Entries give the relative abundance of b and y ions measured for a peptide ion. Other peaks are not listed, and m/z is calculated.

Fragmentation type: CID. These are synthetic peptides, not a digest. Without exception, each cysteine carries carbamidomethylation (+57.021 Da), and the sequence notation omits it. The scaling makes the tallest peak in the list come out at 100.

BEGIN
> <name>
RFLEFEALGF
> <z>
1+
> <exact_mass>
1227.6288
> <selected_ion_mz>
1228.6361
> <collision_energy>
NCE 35
Peak m/z	Relative intensity	assignment
417.261	7	b3
546.303	42	b4
693.372	16	b5
822.414	100	b6
893.452	21	b7
1006.536	26	b8
1063.557	45	b9
1072.535	1	y9
END

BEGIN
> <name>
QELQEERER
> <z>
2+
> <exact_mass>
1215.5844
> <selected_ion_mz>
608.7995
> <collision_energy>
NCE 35
Peak m/z	Relative intensity	assignment
175.119	14	y1
258.108	8	b2
304.162	10	y2
359.678	4	y5²⁺
371.193	8	b3
423.707	8	y6²⁺
460.263	16	y3
480.249	100	y7²⁺
499.251	7	b4
544.770	6	y8²⁺
589.305	40	y4
718.348	3	y5
846.406	3	y6
913.437	5	b7
959.490	5	y7
1042.480	47	b8
END

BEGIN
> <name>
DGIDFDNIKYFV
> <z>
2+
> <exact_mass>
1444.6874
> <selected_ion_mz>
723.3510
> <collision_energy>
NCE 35
Peak m/z	Relative intensity	assignment
265.155	8	y2
286.140	4	b3
392.224	3	y6²⁺
401.167	8	b4
428.218	6	y3
509.746	6	b9²⁺
523.271	3	y8²⁺
548.235	8	b5
556.313	39	y4
580.785	6	y9²⁺
591.277	22	b10²⁺
637.327	10	y10²⁺
663.262	100	b6
664.812	85	b11²⁺
665.838	26	y11²⁺
669.397	14	y5
777.305	7	b7
783.440	10	y6
890.389	35	b8
898.467	12	y7
1018.484	18	b9
1045.535	11	y8
1160.562	18	y9
1181.547	39	b10
1328.616	8	b11
END

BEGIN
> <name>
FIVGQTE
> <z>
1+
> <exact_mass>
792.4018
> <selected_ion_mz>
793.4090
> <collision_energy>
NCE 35
Peak m/z	Relative intensity	assignment
249.108	9	y2
261.160	7	b2
360.228	13	b3
377.167	8	y3
417.250	10	b4
434.188	19	y4
533.257	100	y5
545.308	76	b5
646.356	69	b6
END